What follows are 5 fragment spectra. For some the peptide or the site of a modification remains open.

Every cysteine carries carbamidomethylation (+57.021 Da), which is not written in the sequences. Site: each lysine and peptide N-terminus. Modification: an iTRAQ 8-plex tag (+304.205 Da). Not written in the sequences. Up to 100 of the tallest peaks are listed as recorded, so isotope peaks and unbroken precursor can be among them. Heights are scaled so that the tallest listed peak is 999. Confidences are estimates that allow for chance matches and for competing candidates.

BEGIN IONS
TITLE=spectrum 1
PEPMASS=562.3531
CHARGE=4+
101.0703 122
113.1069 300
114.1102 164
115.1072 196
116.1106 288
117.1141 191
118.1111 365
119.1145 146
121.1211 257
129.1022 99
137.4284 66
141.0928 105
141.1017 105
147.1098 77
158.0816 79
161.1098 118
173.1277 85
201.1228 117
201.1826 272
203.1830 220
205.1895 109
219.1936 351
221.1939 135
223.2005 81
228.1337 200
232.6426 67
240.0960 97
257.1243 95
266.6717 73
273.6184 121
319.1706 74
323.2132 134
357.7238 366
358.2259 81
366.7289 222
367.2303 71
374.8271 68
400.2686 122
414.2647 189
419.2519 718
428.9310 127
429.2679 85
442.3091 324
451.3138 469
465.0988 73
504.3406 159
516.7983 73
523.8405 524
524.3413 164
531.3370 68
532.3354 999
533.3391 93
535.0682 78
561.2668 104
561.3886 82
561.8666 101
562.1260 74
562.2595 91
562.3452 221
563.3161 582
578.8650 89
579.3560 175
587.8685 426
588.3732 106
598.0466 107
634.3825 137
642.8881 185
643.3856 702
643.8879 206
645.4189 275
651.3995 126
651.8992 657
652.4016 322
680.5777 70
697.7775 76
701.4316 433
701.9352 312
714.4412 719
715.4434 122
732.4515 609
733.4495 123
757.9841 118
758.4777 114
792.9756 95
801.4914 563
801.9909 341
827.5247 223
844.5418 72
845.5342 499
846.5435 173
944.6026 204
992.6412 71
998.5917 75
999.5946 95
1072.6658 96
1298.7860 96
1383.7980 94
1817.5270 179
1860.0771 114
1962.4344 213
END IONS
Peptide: NLLSLVQQYKK
How sure: firm
Fragment annotation: 101.0703 = immonium Q, 113.1069 = reporter, 114.1102 = reporter, 115.1072 = reporter, 116.1106 = reporter, 117.1141 = reporter, 118.1111 = reporter, 119.1145 = reporter, 121.1211 = reporter, 173.1277 = int(LS-CO), 201.1228 = int(LS), 228.1337 = int(VQ), 257.1243 = int(QQ), 419.2519 = b1, 442.3091 = y2 2+, 451.3138 = y1, 504.3406 = a2, 523.8405 = y3 2+, 524.3413 = y3 2+ isotope, 532.3354 = b2, 533.3391 = b2 isotope, 562.3452 = prec 4+, 579.3560 = y4-NH3 2+, 587.8685 = y4 2+, 588.3732 = y4 2+ isotope, 643.3856 = y5-NH3 2+, 643.8879 = y5-NH3 2+ isotope, 645.4189 = b3, 651.8992 = y5 2+, 652.4016 = y5 2+ isotope, 701.4316 = y6 2+, 701.9352 = y6 2+ isotope, 714.4412 = b4-H2O, 715.4434 = b4-H2O isotope, 732.4515 = b4, 733.4495 = b4 isotope, 792.9756 = y8-NH3 2+, 801.4914 = y8 2+, 801.9909 = y8 2+ isotope, 827.5247 = b5-H2O, 845.5342 = b5, 846.5435 = b5 isotope, 944.6026 = b6, 1072.6658 = b7

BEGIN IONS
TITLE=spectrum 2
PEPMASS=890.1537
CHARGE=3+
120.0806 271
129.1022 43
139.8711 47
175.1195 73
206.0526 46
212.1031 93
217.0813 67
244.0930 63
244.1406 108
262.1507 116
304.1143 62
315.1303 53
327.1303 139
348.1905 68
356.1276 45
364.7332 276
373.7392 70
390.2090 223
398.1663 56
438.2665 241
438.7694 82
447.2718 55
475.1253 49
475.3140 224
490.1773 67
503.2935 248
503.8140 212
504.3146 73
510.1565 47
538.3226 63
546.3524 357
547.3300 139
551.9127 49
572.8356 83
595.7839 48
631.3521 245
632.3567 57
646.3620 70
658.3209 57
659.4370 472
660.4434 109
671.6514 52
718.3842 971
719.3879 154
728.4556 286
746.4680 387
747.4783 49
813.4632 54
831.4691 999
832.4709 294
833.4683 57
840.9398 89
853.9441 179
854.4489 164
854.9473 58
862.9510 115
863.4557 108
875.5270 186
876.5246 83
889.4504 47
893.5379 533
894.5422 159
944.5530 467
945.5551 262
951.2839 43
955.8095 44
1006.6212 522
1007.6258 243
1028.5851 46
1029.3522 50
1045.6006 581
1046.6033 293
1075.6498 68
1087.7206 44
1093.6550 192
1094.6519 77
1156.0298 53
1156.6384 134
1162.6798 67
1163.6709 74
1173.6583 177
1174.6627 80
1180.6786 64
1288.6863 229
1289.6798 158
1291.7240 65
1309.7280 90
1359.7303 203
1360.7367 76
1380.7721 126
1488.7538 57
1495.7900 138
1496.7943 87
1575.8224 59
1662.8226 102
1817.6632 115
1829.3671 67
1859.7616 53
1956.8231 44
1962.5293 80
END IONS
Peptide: GIAISFISSEADQTILSQIQSR
How sure: firm
Fragment annotation: 175.1195 = y1, 217.0813 = int(SE), 244.0930 = int(DQ), 244.1406 = y2-H2O, 262.1507 = y2, 304.1143 = int(SSE), 315.1303 = int(ADQ), 348.1905 = int(ISF), 390.2090 = y3, 475.3140 = b2, 503.2935 = y4, 546.3524 = b3, 631.3521 = y5, 632.3567 = y5 isotope, 659.4370 = b4, 660.4434 = b4 isotope, 718.3842 = y6, 719.3879 = y6 isotope, 728.4556 = b5-H2O, 746.4680 = b5, 747.4783 = b5 isotope, 813.4632 = y7-H2O, 831.4691 = y7, 832.4709 = y7 isotope, 833.4683 = y7 2nd isotope, 875.5270 = b6-H2O, 876.5246 = b6-H2O isotope, 893.5379 = b6, 894.5422 = b6 isotope, 944.5530 = y8, 945.5551 = y8 isotope, 1006.6212 = b7, 1007.6258 = b7 isotope, 1028.5851 = y9-NH3, 1045.6006 = y9, 1046.6033 = y9 isotope, 1075.6498 = b8-H2O, 1093.6550 = b8, 1094.6519 = b8 isotope, 1156.6384 = y10-NH3, 1162.6798 = b9-H2O, 1163.6709 = b9-H2O isotope, 1173.6583 = y10, 1174.6627 = y10 isotope, 1180.6786 = b9, 1288.6863 = y11, 1289.6798 = y11 isotope, 1291.7240 = b10-H2O, 1309.7280 = b10, 1359.7303 = y12, 1360.7367 = y12 isotope, 1380.7721 = b11, 1488.7538 = y13, 1495.7900 = b12, 1496.7943 = b12 isotope, 1662.8226 = y15

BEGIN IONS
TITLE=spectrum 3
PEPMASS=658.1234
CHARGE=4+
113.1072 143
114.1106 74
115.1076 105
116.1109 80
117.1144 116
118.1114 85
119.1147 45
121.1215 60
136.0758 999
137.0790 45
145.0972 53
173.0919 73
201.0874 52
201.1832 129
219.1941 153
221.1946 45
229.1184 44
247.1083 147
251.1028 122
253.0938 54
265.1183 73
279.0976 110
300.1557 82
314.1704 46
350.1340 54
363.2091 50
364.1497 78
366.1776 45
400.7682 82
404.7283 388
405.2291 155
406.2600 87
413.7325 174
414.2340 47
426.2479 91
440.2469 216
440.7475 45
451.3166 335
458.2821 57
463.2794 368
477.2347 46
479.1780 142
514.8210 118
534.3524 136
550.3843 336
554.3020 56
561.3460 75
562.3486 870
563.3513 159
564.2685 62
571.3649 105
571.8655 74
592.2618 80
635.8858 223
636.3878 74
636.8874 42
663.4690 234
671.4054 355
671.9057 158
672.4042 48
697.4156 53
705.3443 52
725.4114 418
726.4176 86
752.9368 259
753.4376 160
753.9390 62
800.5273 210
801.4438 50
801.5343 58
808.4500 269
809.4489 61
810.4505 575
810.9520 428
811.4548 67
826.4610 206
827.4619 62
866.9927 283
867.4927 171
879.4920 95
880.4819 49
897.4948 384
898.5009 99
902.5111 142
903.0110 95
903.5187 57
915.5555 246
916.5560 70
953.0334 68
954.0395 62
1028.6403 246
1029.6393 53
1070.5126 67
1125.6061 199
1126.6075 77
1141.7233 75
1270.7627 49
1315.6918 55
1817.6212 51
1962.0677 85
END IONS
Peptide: TGVYTALDYAEIIDHLVK
How sure: firm
Fragment annotation: 113.1072 = reporter, 114.1106 = reporter, 115.1076 = reporter, 116.1109 = reporter, 117.1144 = reporter, 118.1114 = reporter, 119.1147 = reporter, 121.1215 = reporter, 136.0758 = immonium Y, 137.0790 = immonium Y isotope, 145.0972 = int(TA-CO), 173.0919 = int(TA), 201.0874 = int(AE), 229.1184 = int(LD), 247.1083 = int(YT-H2O), 251.1028 = int(DY-CO), 253.0938 = int(DH), 265.1183 = int(YT), 279.0976 = int(DY), 300.1557 = int(ALD), 314.1704 = int(AEI), 350.1340 = int(DYA), 364.1497 = int(YAE), 366.1776 = int(IDH), 400.7682 = y4 2+, 406.2600 = b1, 451.3166 = y1, 458.2821 = y5 2+, 463.2794 = b2, 477.2347 = int(YAEI), 479.1780 = int(DYAE), 514.8210 = y6 2+, 534.3524 = a3, 550.3843 = y2, 562.3486 = b3, 563.3513 = b3 isotope, 571.3649 = y7 2+, 571.8655 = y7 2+ isotope, 635.8858 = y8 2+, 636.3878 = y8 2+ isotope, 636.8874 = y8 2+ 2nd isotope, 663.4690 = y3, 671.4054 = y9 2+, 671.9057 = y9 2+ isotope, 672.4042 = y9 2+ 2nd isotope, 697.4156 = a4, 725.4114 = b4, 726.4176 = b4 isotope, 752.9368 = y10 2+, 753.4376 = y10 2+ isotope, 753.9390 = y10 2+ 2nd isotope, 800.5273 = y4, 801.4438 = y11-H2O 2+, 801.5343 = y4 isotope, 808.4500 = b5-H2O, 809.4489 = b5-H2O isotope, 810.4505 = y11 2+, 810.9520 = y11 2+ isotope, 811.4548 = y11 2+ 2nd isotope, 826.4610 = b5, 827.4619 = b5 isotope, 866.9927 = y12 2+, 867.4927 = y12 2+ isotope, 879.4920 = b6-H2O, 880.4819 = b6-H2O isotope, 897.4948 = b6, 898.5009 = b6 isotope, 902.5111 = y13 2+, 903.0110 = y13 2+ isotope, 903.5187 = y13 2+ 2nd isotope, 915.5555 = y5, 916.5560 = y5 isotope, 953.0334 = y14 2+, 1028.6403 = y6, 1029.6393 = y6 isotope, 1125.6061 = b8, 1126.6075 = b8 isotope, 1141.7233 = y7, 1270.7627 = y8

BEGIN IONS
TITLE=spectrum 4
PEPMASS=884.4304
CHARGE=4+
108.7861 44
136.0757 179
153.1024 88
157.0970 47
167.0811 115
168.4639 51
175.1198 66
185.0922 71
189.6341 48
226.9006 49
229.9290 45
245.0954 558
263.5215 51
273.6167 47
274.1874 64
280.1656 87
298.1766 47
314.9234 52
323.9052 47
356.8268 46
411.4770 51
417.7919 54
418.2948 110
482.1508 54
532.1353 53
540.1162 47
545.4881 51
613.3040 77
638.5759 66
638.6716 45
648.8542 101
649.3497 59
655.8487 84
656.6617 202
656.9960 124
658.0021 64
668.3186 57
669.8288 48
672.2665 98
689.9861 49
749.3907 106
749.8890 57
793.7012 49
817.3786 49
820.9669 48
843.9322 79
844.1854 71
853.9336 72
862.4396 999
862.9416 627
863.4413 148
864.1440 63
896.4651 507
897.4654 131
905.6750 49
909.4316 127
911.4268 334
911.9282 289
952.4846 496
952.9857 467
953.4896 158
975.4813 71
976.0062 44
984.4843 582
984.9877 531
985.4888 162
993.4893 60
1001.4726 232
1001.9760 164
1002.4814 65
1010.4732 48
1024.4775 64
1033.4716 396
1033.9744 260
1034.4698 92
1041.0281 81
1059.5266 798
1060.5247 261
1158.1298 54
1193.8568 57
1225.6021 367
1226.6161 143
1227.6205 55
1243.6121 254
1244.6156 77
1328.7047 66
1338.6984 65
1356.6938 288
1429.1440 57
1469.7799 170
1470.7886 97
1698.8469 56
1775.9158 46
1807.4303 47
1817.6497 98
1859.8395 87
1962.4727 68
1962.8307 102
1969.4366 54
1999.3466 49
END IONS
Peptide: LSFEDYPSILPM[+15.9949]PESNPSLSTPSARGS[+79.9663]VR
How sure: tentative
Lower-ranked matches: LSFEDYPSILPM[+15.9949]PESNPSLSTPS[+79.9663]ARGSVR, speculative; LSFEDYPSILP[+15.9949]MPESNPSLSTPS[+79.9663]ARGSVR, speculative
Fragment annotation for the leading candidate: 136.0757 = immonium Y, 157.0970 = int(PS-CO), 167.0811 = int(PS-H2O), 175.1198 = y1, 185.0922 = int(PS), 245.0954 = int(PM[+15.9949]), 274.1874 = y2, 280.1656 = int(PSI-H2O), 298.1766 = int(PSI), 418.2948 = b1, 648.8542 = y13-H3PO4 2+, 649.3497 = y13-H3PO4 2+ isotope, 672.2665 = int(PM[+15.9949]PESN), 749.3907 = y15-H3PO4 2+, 749.8890 = y15-H3PO4 2+ isotope, 862.4396 = y17-H3PO4 2+, 862.9416 = y17-H3PO4 2+ isotope, 863.4413 = y17-H3PO4 2+ 2nd isotope, 896.4651 = b5, 897.4654 = b5 isotope, 909.4316 = y8, 911.4268 = y17 2+, 911.9282 = y17 2+ isotope, 984.4843 = y19-H3PO4 2+, 984.9877 = y19-H3PO4 2+ isotope, 985.4888 = y19-H3PO4 2+ 2nd isotope, 1001.4726 = y19-CH4SO 2+, 1001.9760 = y19-CH4SO 2+ isotope, 1002.4814 = y19-CH4SO 2+ 2nd isotope, 1010.4732 = y9, 1024.4775 = y19-H2O 2+, 1033.4716 = y19 2+, 1033.9744 = y19 2+ isotope, 1034.4698 = y19 2+ 2nd isotope, 1041.0281 = y20-H3PO4 2+, 1059.5266 = b6, 1060.5247 = b6 isotope, 1225.6021 = b8-H2O, 1226.6161 = b8-H2O isotope, 1227.6205 = b8-H2O 2nd isotope, 1243.6121 = b8, 1244.6156 = b8 isotope, 1328.7047 = a9, 1338.6984 = b9-H2O, 1356.6938 = b9, 1469.7799 = b10, 1470.7886 = b10 isotope

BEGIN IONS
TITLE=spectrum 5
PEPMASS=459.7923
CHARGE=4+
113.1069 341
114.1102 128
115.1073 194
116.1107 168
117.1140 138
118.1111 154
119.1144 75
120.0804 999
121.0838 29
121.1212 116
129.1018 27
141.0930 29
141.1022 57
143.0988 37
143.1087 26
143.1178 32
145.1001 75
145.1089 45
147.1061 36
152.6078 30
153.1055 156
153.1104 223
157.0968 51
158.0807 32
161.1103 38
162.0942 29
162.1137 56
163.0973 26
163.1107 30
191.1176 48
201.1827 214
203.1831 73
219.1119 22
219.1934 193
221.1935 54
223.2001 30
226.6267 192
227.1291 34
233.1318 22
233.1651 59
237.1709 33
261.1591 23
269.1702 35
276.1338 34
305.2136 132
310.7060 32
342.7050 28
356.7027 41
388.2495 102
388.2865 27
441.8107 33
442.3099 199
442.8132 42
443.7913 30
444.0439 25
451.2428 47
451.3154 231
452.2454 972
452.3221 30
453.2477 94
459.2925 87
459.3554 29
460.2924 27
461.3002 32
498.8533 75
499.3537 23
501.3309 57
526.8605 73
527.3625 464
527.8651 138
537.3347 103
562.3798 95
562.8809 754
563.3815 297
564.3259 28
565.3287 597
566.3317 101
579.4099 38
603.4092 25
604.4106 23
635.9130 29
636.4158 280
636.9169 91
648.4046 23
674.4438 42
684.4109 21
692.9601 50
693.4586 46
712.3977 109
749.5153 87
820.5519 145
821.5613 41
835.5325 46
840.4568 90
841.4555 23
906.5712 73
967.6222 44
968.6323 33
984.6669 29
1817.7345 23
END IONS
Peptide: M[+15.9949]IFAGLKK
How sure: firm
Fragment annotation: 113.1069 = reporter, 114.1102 = reporter, 115.1073 = reporter, 116.1107 = reporter, 117.1140 = reporter, 118.1111 = reporter, 119.1144 = reporter, 121.1212 = reporter, 191.1176 = int(FA-CO), 219.1119 = int(FA), 233.1651 = int(IF-CO), 261.1591 = int(IF), 276.1338 = int(FAG), 305.2136 = cleaved tag, 442.3099 = y2 2+, 442.8132 = y2 2+ isotope, 443.7913 = prec-CH4SO 4+, 444.0439 = prec-CH4SO 4+ isotope, 451.3154 = y1, 452.2454 = b1, 452.3221 = y1 isotope, 453.2477 = b1 isotope, 498.8533 = y3 2+, 499.3537 = y3 2+ isotope, 501.3309 = b2-CH4SO, 527.3625 = y4 2+, 527.8651 = y4 2+ isotope, 537.3347 = a2, 562.8809 = y5 2+, 563.3815 = y5 2+ isotope, 565.3287 = b2, 566.3317 = b2 isotope, 603.4092 = int(GLK), 636.4158 = y6 2+, 636.9169 = y6 2+ isotope, 648.4046 = b3-CH4SO, 674.4438 = int(AGLK), 692.9601 = y7 2+, 693.4586 = y7 2+ isotope, 712.3977 = b3, 840.4568 = b5, 841.4555 = b5 isotope

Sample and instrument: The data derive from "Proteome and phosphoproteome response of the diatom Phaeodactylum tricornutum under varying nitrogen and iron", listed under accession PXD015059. The biological source of the sample is Phaeodactylum tricornutum. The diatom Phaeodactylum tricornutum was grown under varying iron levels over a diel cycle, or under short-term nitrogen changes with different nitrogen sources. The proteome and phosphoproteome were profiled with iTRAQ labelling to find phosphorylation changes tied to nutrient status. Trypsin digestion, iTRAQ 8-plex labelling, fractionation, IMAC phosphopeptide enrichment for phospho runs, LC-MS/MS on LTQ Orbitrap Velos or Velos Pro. The measurements were made on LTQ Orbitrap Velos.